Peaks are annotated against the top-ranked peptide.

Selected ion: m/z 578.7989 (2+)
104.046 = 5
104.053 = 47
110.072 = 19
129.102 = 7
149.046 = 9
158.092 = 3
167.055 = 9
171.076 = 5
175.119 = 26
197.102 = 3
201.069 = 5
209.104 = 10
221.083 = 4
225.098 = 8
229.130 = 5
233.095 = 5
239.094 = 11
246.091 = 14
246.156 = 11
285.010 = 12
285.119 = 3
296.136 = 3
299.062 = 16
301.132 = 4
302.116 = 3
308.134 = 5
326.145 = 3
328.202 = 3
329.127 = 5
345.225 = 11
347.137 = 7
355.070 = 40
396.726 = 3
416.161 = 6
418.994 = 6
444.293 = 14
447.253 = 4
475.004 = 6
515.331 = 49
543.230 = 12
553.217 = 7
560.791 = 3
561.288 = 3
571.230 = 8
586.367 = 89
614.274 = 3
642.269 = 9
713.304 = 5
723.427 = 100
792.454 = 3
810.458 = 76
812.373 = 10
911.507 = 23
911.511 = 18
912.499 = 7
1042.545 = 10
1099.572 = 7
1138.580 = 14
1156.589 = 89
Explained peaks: 175.119 = y1+ +R, 246.156 = y2+ +A, 345.225 = y3+ +V, 444.293 = y4+ +V, 515.331 = y5+ +A, 586.367 = y6+ +A, 723.427 = y7+ +H, 810.458 = y8+ +S, 911.507 = y9+ +T, 1042.545 = y10+ +M, 1099.572 = y11+ +G, 246.091 = b3+ +GGM, 347.137 = b4+ +T, 571.230 = b6+ +SH, 642.269 = b7+ +A, 713.304 = b8+ +A, 812.373 = b9+ +V, 158.092 = y1-NH3+, 229.130 = y2-NH3+, 328.202 = y3-NH3+, 792.454 = y8-H2O+, 396.726 = y8-H2O++, 447.253 = y9-H2O++, 329.127 = b4-H2O+, 416.161 = b5-H2O+, 553.217 = b6-H2O+, 614.274 = a7+, 1156.589 = precursor+, 197.102 = internal-SH-CO, 209.104 = internal-HA, 225.098 = internal-SH, 233.095 = internal-MT, 296.136 = internal-SHA, 308.134 = internal-TSH-H2O, 326.145 = internal-TSH, 104.053 = imm(M), 110.072 = imm(H)
Best hit: GGMTSHAAVVAR (very strong, 99%)
Modifications: none; Monoisotopic mass: 1155.5819 Da; Precursor mass error: +1.2 ppm; Share of listed intensity explained: 77%; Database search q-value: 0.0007; Precursor neutral mass: 1155.583 Da; Residues the ladder does not order: none

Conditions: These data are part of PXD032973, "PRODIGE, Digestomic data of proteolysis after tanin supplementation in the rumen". Taxonomy: Medicago x varia. The digesting enzyme was trypsin.